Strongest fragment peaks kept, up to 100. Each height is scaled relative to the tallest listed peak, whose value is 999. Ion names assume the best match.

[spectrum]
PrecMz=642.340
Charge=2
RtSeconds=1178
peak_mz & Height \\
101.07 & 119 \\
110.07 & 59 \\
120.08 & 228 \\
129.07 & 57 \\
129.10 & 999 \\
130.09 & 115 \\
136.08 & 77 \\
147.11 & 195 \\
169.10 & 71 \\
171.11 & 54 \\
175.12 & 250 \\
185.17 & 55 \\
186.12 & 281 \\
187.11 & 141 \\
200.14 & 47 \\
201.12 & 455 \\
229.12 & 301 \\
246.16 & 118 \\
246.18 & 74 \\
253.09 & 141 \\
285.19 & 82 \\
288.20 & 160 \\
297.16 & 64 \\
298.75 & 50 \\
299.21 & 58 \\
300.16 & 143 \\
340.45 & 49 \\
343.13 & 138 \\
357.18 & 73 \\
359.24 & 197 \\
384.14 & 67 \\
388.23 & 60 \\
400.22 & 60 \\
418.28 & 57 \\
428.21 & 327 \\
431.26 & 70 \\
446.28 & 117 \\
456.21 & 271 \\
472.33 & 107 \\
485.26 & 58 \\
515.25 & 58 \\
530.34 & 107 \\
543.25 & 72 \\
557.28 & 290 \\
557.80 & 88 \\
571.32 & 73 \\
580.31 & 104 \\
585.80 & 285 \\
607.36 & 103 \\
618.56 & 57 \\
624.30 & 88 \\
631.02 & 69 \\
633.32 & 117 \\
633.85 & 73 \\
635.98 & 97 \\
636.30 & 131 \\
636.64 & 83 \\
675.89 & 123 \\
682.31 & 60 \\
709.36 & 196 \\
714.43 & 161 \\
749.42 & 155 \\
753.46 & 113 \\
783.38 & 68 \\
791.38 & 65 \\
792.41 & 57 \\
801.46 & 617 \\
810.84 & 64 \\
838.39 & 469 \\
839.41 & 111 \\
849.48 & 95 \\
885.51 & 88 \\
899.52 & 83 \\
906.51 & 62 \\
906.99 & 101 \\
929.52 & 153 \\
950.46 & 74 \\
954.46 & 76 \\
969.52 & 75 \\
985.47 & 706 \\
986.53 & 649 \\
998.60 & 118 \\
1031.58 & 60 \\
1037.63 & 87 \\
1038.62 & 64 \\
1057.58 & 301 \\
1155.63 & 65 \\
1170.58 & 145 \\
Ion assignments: 175.12 (y1 +R), 288.20 (y2 +L), 580.31 (y4 +EY), 709.36 (y5 +E), 838.39 (y6 +E), 985.47 (y7 +F), 557.28 (y8++ +K), 1170.58 (y9 +G), 585.80 (y9++), 171.11 (b2 +IG), 299.21 (b3 +K), 446.28 (b4 +F), 418.28 (a4), 633.32 (parent-H2O++), 120.08 (F immonium), 136.08 (Y immonium)
Proposed sequence: IGKFEEEYLR, 0.99
Share of listed intensity explained: 25% | Bonds covered: 8 of 9 | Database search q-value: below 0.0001 | Source protein: ATP synthase subunit alpha (atpA, A0A8S0W1Q7) | Residues: 458-467 | Organism: Acididesulfobacillus acetoxydans | Stretches of unproven order: E7-Y8
Probably co-isolated: KGVLQQVVGQVK, 2+, precursor 641.90. Ions: 147.11 (y1), 186.12 (b2), 246.18 (y2), 285.19 (b3), 431.26 (y4), 530.34 (y5), 998.60 (y9)

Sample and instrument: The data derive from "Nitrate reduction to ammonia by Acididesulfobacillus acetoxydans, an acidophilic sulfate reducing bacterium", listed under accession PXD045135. The sample material stems from Acididesulfobacillus acetoxydans. The sample: strain: DSM 29876; material: cells; medium: anoxic basal medium with glycerol and yeast extract; time: mid-exponential phase; treatment: nitrate as electron acceptor (20 mM nitrate). Proteolytic enzyme: trypsin. Setup: Orbitrap Exploris 480, HCD.